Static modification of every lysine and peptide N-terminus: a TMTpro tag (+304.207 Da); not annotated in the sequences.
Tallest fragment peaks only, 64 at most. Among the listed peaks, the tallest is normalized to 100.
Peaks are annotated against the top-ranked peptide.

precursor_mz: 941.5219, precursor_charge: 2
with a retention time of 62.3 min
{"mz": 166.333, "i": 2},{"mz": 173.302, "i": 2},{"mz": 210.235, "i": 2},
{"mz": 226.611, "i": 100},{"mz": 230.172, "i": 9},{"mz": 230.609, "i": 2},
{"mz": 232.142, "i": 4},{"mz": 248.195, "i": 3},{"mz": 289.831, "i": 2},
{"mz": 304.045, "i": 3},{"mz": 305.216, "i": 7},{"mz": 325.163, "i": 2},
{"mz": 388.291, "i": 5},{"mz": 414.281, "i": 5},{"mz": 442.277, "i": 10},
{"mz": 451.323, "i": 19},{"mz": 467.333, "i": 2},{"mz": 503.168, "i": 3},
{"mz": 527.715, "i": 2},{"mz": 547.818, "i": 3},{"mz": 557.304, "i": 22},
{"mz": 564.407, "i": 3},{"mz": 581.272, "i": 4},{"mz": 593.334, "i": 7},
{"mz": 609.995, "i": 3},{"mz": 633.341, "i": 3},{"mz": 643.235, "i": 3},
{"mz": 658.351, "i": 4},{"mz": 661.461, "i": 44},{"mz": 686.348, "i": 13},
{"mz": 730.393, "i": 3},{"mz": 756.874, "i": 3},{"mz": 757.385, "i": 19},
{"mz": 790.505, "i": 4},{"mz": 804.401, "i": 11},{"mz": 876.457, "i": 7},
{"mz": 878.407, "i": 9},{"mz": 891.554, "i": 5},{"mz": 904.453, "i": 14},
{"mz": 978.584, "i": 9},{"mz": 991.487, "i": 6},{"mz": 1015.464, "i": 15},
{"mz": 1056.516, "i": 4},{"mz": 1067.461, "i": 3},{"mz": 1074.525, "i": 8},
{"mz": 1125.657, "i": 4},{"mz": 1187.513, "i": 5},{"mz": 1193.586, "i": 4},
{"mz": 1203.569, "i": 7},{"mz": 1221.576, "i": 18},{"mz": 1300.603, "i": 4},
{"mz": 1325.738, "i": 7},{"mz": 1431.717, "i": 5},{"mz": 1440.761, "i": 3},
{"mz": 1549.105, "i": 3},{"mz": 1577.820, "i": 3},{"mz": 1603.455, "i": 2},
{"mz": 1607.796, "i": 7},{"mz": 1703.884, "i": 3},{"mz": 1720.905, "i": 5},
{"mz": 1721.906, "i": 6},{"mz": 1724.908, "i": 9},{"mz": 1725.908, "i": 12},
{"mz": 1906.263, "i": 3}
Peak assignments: 305.216 -> tag ion; 414.281 -> a1; 442.277 -> b1; 451.323 -> y1; 557.304 -> b2; 564.407 -> y2; 658.351 -> a3; 661.461 -> y3; 686.348 -> b3; 757.385 -> b4; 790.505 -> y4; 876.457 -> a5; 891.554 -> y5; 904.453 -> b5; 978.584 -> y6; 991.487 -> b6; 1074.525 -> b7-18; 1125.657 -> y7; 1193.586 -> a8; 1203.569 -> b8-18; 1221.576 -> b8; 1325.738 -> y9; 1431.717 -> b10; 1440.761 -> y10
ID: HDEAFSTEPLK
How sure: high
Formula: C72[13C]14H134N16[15N]4O26
Theoretical neutral mass: 1881.0129 Da
Backbone bonds with an ion: 10 of 10
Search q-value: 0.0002
Precursor neutral mass: 1881.029 Da
Residues whose order the peaks leave open: none

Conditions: Species sampled: Mus musculus. Recorded for this sample: run type: fraction series; material: neocortex; fraction: basic pH fraction 54. The peptides result from digestion with trypsin. Fragmentation was carried out by HCD, with Orbitrap Exploris 480 as the instrument.